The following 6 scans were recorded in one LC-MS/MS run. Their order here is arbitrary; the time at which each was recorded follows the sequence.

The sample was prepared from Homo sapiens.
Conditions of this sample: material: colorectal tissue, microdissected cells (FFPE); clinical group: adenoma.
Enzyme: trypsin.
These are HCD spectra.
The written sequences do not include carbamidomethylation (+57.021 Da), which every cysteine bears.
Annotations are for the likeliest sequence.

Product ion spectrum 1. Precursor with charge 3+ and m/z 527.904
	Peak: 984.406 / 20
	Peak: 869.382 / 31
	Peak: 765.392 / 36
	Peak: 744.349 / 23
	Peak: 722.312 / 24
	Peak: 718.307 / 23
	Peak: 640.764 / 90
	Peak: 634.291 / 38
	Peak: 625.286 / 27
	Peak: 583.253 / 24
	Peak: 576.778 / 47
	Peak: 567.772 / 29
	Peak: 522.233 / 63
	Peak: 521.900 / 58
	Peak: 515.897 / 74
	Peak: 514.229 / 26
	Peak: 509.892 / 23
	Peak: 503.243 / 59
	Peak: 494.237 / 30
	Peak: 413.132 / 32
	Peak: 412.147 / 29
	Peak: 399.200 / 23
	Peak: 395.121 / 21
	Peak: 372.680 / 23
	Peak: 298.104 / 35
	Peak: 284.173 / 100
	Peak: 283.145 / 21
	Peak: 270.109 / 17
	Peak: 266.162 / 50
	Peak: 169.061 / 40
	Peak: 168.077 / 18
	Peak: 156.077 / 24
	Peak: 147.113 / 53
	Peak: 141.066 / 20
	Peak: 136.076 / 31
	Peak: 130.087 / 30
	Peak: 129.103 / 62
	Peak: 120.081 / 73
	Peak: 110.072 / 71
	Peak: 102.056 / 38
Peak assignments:
102.056  Imm-E
110.072  Imm-H
120.081  Imm-F
129.103  y(1)-H2O+
130.087  y(1)-NH3+
147.113  y(1)+
168.077  b(2)-H2O+
169.061  b(2)-NH3+
266.162  y(2)-H2O+
284.173  y(2)+
298.104  b(3)-NH3+
399.200  y(3)+
412.147  b(4)-H2O+
413.132  b(4)-NH3+
494.237  y(8)-H2O++
503.243  y(8)++
514.229  y(4)+
521.900  p-H2O+++
522.233  p-NH3+++
567.772  y(9)-H2O++
576.778  y(9)++
583.253  b(10)-H2O++
625.286  y(10)-H2O++
634.291  y(10)++
640.764  b(11)-H2O++
718.307  b(12)++
Hits:
1. QGEDFSRTFN(+0.98)DHK (confidence 0.99)
Elution time: 61.8 minutes

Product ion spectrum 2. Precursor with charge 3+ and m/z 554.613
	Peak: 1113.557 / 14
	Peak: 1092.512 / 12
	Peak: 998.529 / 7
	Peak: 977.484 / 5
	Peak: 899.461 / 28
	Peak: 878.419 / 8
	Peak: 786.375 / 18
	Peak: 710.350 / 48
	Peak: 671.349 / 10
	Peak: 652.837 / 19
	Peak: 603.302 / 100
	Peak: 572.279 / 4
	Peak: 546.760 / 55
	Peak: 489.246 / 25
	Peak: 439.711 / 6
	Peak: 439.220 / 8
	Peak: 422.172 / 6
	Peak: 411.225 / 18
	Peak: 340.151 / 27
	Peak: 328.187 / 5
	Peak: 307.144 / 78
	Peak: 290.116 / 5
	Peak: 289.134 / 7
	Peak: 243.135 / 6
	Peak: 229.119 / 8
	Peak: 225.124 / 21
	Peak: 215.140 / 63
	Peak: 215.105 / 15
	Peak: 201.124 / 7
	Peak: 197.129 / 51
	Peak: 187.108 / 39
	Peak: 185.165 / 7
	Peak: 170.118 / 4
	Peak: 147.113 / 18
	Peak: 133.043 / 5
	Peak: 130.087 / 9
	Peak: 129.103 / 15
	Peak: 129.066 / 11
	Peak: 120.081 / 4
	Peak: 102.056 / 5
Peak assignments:
102.056  a(1)+
129.103  y(1)-H2O+
130.087  y(1)-NH3+
133.043  Imm-C(cam)
147.113  y(1)+
187.108  int(DV-CO)
201.124  int(VT)
215.105  int(DV)
215.140  a(2)+
225.124  b(2)-H2O+
229.119  int(ID)
243.135  b(2)+
289.134  y(2)-H2O+
290.116  y(2)-NH3+
307.144  y(2)+
328.187  int(IDV)
340.151  b(3)-H2O+
422.172  y(3)+
439.220  b(4)-H2O+
439.711  y(7)++
489.246  y(8)++
546.760  y(9)++
603.302  y(10)++
652.837  y(11)++
710.350  y(12)++
878.419  y(7)+
977.484  y(8)+
1092.512  y(9)+
Hits:
1. EIDVIDVTRQADCK (confidence 0.99)
Elution time: 110.9 minutes

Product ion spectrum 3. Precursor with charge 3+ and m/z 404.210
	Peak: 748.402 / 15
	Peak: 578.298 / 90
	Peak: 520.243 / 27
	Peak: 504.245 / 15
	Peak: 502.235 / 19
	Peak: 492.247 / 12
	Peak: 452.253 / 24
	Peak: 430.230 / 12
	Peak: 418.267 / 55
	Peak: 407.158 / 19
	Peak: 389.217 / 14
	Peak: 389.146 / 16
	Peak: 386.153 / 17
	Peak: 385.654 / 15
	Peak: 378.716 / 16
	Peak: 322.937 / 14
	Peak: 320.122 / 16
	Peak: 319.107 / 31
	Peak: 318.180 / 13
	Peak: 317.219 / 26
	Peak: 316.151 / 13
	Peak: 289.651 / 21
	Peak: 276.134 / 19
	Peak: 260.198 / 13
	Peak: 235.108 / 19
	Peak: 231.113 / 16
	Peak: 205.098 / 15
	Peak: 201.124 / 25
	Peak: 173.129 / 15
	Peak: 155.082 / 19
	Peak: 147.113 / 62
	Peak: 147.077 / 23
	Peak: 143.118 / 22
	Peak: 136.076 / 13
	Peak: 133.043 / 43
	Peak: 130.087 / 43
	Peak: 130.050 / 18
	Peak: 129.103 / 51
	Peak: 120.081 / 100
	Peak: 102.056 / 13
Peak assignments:
120.081  Imm-F
129.103  y(1)-H2O+
130.087  y(1)-NH3+
133.043  Imm-C(cam)
147.113  y(1)+
173.129  a(2)+
201.124  b(2)+
205.098  int(FG)
260.198  y(2)+
289.651  y(5)++
316.151  b(3)+
317.219  y(3)+
318.180  int(FGL)
319.107  int(CTG)
320.122  int(DFG)
407.158  int(SDFG)
418.267  y(4)+
492.247  a(5)+
502.235  b(5)-H2O+
520.243  b(5)+
578.298  y(5)+
748.402  y(7)+
Hits:
1. LSDFGLCTGLK (confidence 0.99)
Elution time: 128.0 minutes

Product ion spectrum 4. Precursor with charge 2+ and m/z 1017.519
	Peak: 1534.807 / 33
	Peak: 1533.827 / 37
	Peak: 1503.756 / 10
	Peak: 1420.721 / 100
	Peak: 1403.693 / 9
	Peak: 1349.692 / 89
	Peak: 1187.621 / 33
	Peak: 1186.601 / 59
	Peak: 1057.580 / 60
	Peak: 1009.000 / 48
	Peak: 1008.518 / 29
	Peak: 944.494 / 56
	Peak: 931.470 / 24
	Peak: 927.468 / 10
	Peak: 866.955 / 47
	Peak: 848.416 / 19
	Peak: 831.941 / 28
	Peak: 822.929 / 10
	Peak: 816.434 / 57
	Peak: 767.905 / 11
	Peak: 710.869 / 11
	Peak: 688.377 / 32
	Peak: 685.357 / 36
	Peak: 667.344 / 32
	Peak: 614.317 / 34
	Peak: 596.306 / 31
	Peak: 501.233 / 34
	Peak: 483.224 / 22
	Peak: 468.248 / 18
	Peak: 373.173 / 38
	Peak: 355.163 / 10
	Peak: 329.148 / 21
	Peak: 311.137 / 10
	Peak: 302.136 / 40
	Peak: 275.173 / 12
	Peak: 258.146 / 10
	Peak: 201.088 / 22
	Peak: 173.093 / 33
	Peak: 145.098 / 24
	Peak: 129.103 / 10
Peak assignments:
129.103  y(1)-H2O+
145.098  a(2)+
173.093  b(2)+
201.088  int(AE)
258.146  y(2)-NH3+
275.173  y(2)+
302.136  b(3)+
311.137  int(EAQ-H2O)
329.148  int(EAQ)
355.163  b(4)-H2O+
373.173  b(4)+
483.224  b(5)-H2O+
501.233  b(5)+
596.306  b(6)-H2O+
614.317  b(6)+
667.344  b(7)-H2O+
685.357  b(7)+
688.377  y(5)+
710.869  y(12)++
816.434  y(7)+
822.929  y(14)-NH3++
848.416  b(8)+
866.955  y(15)++
927.468  y(8)-NH3+
931.470  y(16)++
944.494  y(8)+
1008.518  p-H2O++
1009.000  p-NH3++
1057.580  y(9)+
1349.692  y(11)+
1403.693  y(12)-NH3+
1420.721  y(12)+
Hits:
1. TAEAQLAYELQGAREQQK (confidence 0.99)
Elution time: 103.5 minutes

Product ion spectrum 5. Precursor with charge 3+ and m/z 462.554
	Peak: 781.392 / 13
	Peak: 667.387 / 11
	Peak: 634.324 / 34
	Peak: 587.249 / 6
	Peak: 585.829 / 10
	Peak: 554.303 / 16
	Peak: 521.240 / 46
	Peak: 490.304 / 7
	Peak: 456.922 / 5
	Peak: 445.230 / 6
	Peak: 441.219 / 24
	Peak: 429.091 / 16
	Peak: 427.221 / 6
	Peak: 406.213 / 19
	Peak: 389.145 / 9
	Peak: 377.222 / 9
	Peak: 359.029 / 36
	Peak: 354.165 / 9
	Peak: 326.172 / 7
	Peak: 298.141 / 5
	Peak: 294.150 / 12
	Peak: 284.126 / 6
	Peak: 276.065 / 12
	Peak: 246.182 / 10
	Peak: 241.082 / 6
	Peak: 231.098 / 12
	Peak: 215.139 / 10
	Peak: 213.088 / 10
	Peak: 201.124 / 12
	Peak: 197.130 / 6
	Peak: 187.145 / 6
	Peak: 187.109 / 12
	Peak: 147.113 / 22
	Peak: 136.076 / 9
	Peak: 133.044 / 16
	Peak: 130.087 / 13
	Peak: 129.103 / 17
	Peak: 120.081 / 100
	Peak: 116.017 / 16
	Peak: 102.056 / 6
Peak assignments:
102.056  Imm-E
120.081  Imm-F
129.103  y(1)-H2O+
130.087  y(1)-NH3+
133.044  Imm-C(cam)
147.113  y(1)+
187.145  a(2)+
197.130  b(2)-H2O+
213.088  int(TE-H2O)
215.139  b(2)+
231.098  int(TE)
246.182  y(2)+
276.065  int(DC)
326.172  b(3)-H2O+
406.213  y(3)+
427.221  b(4)-H2O+
445.230  b(4)+
521.240  y(4)+
587.249  b(5)-H2O+
634.324  y(5)+
781.392  y(6)+
Hits:
1. LTETCFLDCVK (confidence 0.99)
Elution time: 123.2 minutes

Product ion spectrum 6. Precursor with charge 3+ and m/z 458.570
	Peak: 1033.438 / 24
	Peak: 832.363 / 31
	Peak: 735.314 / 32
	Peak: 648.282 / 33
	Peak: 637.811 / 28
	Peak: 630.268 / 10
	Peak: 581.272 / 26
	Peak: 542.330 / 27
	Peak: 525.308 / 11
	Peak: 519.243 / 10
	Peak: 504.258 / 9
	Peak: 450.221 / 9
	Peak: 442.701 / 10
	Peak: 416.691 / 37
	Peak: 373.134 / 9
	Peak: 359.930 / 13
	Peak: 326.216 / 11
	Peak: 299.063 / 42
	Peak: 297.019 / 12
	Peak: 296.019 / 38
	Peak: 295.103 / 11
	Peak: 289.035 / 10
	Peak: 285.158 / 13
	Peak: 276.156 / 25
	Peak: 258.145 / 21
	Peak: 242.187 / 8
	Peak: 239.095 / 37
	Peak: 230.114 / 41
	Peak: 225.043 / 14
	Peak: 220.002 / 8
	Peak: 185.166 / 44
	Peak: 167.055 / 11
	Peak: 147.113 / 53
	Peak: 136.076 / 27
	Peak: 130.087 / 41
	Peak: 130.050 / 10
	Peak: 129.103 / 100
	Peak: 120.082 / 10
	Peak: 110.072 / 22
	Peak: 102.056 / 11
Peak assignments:
102.056  Imm-E
129.103  y(1)-H2O+
130.087  y(1)-NH3+
147.113  y(1)+
185.166  a(2)+
242.187  int(LK)
258.145  y(2)-H2O+
276.156  y(2)+
373.134  int(ENE)
416.691  y(7)++
519.243  y(4)+
525.308  b(5)-NH3+
542.330  b(5)+
581.272  y(10)++
630.268  y(5)-H2O+
637.811  y(11)++
648.282  y(5)+
735.314  y(6)+
832.363  y(7)+
1033.438  y(9)+
Hits:
1. VLKSNPSENEEK (confidence 0.99)
Elution time: 26.1 minutes